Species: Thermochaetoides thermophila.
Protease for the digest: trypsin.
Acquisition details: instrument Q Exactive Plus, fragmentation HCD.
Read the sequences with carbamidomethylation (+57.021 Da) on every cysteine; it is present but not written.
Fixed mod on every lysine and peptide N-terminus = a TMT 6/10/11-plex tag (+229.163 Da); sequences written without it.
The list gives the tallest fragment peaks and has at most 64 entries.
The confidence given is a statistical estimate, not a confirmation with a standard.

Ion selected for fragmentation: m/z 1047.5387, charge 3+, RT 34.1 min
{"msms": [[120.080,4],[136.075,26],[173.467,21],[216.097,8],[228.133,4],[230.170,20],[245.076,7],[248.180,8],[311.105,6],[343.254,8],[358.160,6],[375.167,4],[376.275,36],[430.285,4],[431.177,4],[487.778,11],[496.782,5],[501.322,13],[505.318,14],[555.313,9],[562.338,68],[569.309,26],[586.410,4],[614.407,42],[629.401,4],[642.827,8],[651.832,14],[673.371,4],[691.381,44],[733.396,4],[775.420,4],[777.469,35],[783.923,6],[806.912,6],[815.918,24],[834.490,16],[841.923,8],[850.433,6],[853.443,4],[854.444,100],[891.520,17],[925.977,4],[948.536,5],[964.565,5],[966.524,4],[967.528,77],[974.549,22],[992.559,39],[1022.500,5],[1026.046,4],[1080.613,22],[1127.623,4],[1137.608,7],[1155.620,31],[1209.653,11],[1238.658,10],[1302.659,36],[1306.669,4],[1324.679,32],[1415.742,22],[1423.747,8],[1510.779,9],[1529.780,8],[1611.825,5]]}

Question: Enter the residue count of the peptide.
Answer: It has 24 residues.

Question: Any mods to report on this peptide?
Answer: Yes. Mods: oxidation on M10.

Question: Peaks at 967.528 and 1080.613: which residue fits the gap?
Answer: A difference of 113.085 is observed; it matches leucine or isoleucine (L/I), residue mass 113.084.

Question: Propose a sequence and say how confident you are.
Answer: LSAIYGGTYM[Oxidation]LNTSVDEIIYEGEK
Estimated confidence: 99%

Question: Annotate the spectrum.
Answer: imm(Y) 136.075 | int. NT 216.097 | int. LN 228.133 | cleaved tag 230.170 | int. DE 245.076 | int. YM[Oxidation] 311.105 | b1 343.254 | int. DEI 358.160 | int. M[Oxidation]LN 375.167 | y1 376.275 | b2 430.285 | int. SVDE 431.177 | b3 501.322 | y2 505.318 | y3 562.338 | a4 586.410 | b4 614.407 | y4-H2O 673.371 | y4 691.381 | b5 777.469 | b6 834.490 | y5 854.444 | b7 891.520 | a8 964.565 | y6 967.528 | b8-H2O 974.549 | b8 992.559 | y7 1080.613 | a9 1127.623 | b9-H2O 1137.608 | b9 1155.620 | y8 1209.653 | b10-CH4SO 1238.658 | b10 1302.659 | y9-H2O 1306.669 | y9 1324.679 | b11 1415.742 | y10 1423.747 | y11 1510.779 | b12 1529.780 | y12 1611.825